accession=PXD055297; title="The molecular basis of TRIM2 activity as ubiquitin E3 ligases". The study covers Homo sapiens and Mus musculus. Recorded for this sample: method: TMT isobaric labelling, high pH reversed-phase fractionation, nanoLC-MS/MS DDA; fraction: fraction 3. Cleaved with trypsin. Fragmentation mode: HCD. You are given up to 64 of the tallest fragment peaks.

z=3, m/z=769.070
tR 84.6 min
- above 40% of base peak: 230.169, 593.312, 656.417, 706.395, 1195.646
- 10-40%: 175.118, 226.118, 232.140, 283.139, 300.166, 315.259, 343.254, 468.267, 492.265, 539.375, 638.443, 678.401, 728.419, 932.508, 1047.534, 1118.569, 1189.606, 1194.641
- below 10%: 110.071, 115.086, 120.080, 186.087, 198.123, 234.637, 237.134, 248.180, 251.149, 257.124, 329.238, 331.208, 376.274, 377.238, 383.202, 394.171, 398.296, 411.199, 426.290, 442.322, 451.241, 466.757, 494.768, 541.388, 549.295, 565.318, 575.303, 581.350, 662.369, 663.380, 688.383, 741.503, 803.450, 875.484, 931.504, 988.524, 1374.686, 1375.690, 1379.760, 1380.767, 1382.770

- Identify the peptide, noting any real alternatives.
  (tmt)-FDTLPQGQAADGFFLHVGR
P(correct): 0.99
Not ruled out: -

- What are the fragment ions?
  110.071 is imm. H, 120.080 is imm. F, 175.118 is y1+, 186.087 is internal-QG, 198.123 is internal-PQ-CO, 226.118 is internal-PQ, 230.169 is whole tag, 232.140 is y2+, 234.637 is y4++, 237.134 is internal-HV, 251.149 is internal-LH, 257.124 is internal-GQA, 283.139 is internal-PQG, 331.208 is y3+, 377.238 is b1+, 411.199 is internal-PQGQ, 451.241 is y4-NH3+, 466.757 is y8++, 468.267 is y4+, 492.265 is b2+, 565.318 is a3+, 575.303 is b3-H2O+, 581.350 is y5+, 593.312 is b3+, 678.401 is a4+, 688.383 is b4-H2O+, 706.395 is b4+, 728.419 is y6+, 803.450 is b5+, 875.484 is y7+, 931.504 is b6+, 932.508 is y8+, 988.524 is b7+, 1047.534 is y9+, 1118.569 is y10+, 1189.606 is y11+, 1374.686 is y13+, 1375.690 is y13+ 13C